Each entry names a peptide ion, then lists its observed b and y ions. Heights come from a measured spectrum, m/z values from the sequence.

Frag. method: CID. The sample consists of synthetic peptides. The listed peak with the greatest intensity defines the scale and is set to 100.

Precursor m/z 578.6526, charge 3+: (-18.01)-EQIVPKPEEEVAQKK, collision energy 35
240.098 8 b2
287.190 1 y5 2+
351.711 1 y6 2+
353.182 41 b3
416.232 1 y7 2+
452.250 11 b4
474.303 4 y4
529.280 7 y9 2+
593.327 5 y10 2+
641.854 100 y11 2+
691.388 32 y12 2+
702.414 2 y6
747.930 13 y13 2+
903.493 1 b8
1057.552 13 y9

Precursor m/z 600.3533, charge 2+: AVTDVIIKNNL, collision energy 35
246.145 2 y2
272.160 2 b3
357.729 2 y6 2+
360.188 8 y3
387.187 8 b4
407.263 2 y7 2+
420.763 2 b8 2+
464.777 7 y8 2+
477.785 9 b9 2+
486.256 38 b5
488.283 48 y4
515.301 12 y9 2+
534.806 100 b10 2+
564.835 15 y10 2+
712.424 40 b7
714.451 33 y6
813.519 5 y7
840.519 19 b8
928.546 5 y8
954.562 17 b9
1029.594 8 y9
1068.605 6 b10

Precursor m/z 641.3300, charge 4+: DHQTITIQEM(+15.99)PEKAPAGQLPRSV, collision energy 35
229.640 3 y4 2+
241.603 1 b4 2+
253.093 1 b2
286.182 2 y5 2+
298.145 1 b5 2+
350.211 3 y6 2+
361.219 2 y3
378.722 2 y7 2+
381.152 1 b3
405.211 10 b7 2+
450.589 7 y13 3+
458.272 88 y4
462.767 27 y9 2+
469.241 4 b8 2+
482.199 2 b4
498.285 3 y10 2+
499.601 5 y14 3+
523.252 6 b13 3+
533.762 15 b9 2+
542.615 14 y15 3+
546.931 6 b14 3+
562.333 2 y11 2+
571.356 21 y5
579.282 17 b15 3+
585.302 26 y16 3+
595.283 14 b5
602.961 10 b16 3+
607.280 33 b10 2+
621.968 16 b17 3+
622.996 20 y17 3+
626.854 11 y12 2+
664.655 34 b18 3+
675.380 100 y13 2+
694.373 3 y19 3+
696.331 13 b6
699.415 10 y6
702.349 93 b19 3+
720.327 5 b12 2+
728.056 1 y20 3+
748.898 25 y14 2+
756.436 9 y7
770.742 5 y21 3+
784.375 9 b13 2+
786.734 4 b21 3+
809.415 13 b7
813.419 31 y15 2+
816.429 12 y22 3+
819.893 48 b14 2+
827.473 3 y8
868.420 3 b15 2+
877.449 8 y16 2+
903.938 13 b16 2+
924.526 6 y9
932.449 8 b17 2+
933.991 3 y17 2+
937.474 10 b8
984.515 1 y18 2+
996.478 52 b18 2+
1053.020 6 b19 2+
1066.516 5 b9
1213.552 3 b10

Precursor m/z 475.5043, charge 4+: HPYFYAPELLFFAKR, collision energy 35
354.661 7 b5 2+
374.251 94 y3
390.179 29 b6 2+
391.240 20 y6 2+
398.182 10 b3
438.706 1 b7 2+
447.782 4 y7 2+
452.255 4 y11 3+
512.303 2 y8 2+
545.251 5 b4
555.633 2 y13 3+
560.829 100 y9 2+
596.348 11 y10 2+
677.880 3 y11 2+
708.314 16 b5
779.351 15 b6
781.472 3 y6

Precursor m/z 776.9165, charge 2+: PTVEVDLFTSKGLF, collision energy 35
279.170 3 y2
298.176 4 b3
336.192 1 y3
427.219 23 b4
456.763 3 y8 2+
464.287 16 y4
514.277 3 y9 2+
526.287 23 b5
551.319 24 y5
609.324 9 b11 2+
628.332 1 y11 2+
637.835 51 b12 2+
641.314 50 b6
652.366 39 y6
677.866 1 y12 2+
694.377 100 b13 2+
728.390 4 y13 2+
754.398 29 b7
799.435 46 y7
901.467 30 b8
912.519 31 y8
1002.514 19 b9
1027.546 57 y9
1089.546 10 b10
1126.614 29 y10
1217.641 16 b11
1255.657 21 y11
1274.663 27 b12
1354.725 19 y12
1387.747 16 b13
1455.773 3 y13

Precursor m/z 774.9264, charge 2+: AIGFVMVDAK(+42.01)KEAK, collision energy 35
218.150 1 y2
242.150 5 b3
347.193 10 y3
389.218 12 b4
416.232 2 y7 2+
465.766 3 y8 2+
475.287 9 y4
488.287 12 b5
531.287 10 y9 2+
537.786 1 b10 2+
580.821 24 y10 2+
601.834 9 b11 2+
619.327 16 b6
645.393 17 y5
654.355 24 y11 2+
666.355 10 b12 2+
682.866 100 y12 2+
701.874 5 b13 2+
716.430 46 y6
718.396 18 b7
739.408 15 y13 2+
831.457 55 y7
833.423 15 b8
904.460 12 b9
930.525 55 y8
1061.566 92 y9
1074.565 8 b10
1160.634 40 y10
1202.660 5 b11
1307.703 4 y11
1331.703 24 b12
1364.724 7 y12
1402.740 15 b13

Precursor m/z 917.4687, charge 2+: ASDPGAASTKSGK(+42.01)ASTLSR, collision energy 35
563.315 2 y5
570.252 2 b7
634.352 2 y6
668.365 1 y13 2+
703.884 1 y14 2+
780.921 100 y16 2+
804.457 1 y7
838.434 3 y17 2+
861.479 4 y8
881.950 1 y18 2+
948.511 7 y9
1076.606 3 y10
1177.654 3 y11
1264.686 5 y12
1335.723 3 y13

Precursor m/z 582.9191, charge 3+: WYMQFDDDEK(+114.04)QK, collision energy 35
259.158 3 y3 2+
275.171 6 y2
323.680 8 y4 2+
350.150 17 b2
381.193 21 y5 2+
438.707 22 y6 2+
481.190 6 b3
496.220 12 y7 2+
517.309 22 y3
569.754 13 y8 2+
609.249 8 b4
633.784 11 y9 2+
646.352 12 y4
699.304 100 y10 2+
736.793 4 b10 2+
756.317 4 b5
761.379 8 y5
780.835 29 y11 2+
800.822 5 b11 2+
871.344 4 b6
876.406 8 y6
986.371 2 b7
991.433 4 y7
1101.398 2 b8
1138.501 5 y8
1230.441 1 b9